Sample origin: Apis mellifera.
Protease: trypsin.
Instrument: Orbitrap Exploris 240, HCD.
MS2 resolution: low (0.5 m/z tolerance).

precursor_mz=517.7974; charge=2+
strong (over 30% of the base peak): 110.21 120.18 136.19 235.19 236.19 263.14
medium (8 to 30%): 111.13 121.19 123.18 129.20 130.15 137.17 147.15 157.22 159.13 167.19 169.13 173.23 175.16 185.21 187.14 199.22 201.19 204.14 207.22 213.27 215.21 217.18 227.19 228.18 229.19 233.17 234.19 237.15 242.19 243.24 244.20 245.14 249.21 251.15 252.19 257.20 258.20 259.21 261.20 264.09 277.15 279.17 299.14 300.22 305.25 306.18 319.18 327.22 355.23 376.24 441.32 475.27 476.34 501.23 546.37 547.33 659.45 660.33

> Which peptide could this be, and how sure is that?
DFLIAGLASK (confidence 0.99)

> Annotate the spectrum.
{"immonium F": 120.18, "y1-NH3": 130.15, "y1": 147.15, "y2-NH3": 217.18, "y2": 234.19, "a2": 235.19, "b2-H2O": 245.14, "b2": 263.14, "y3": 305.25, "b3": 376.24, "y5": 475.27, "y6": 546.37, "y7": 659.45}

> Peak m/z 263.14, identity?
The annotation at m/z 263.14 is b2, which stands for the first 2 residues (DF), charge 1+.

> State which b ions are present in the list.
b2 and b3.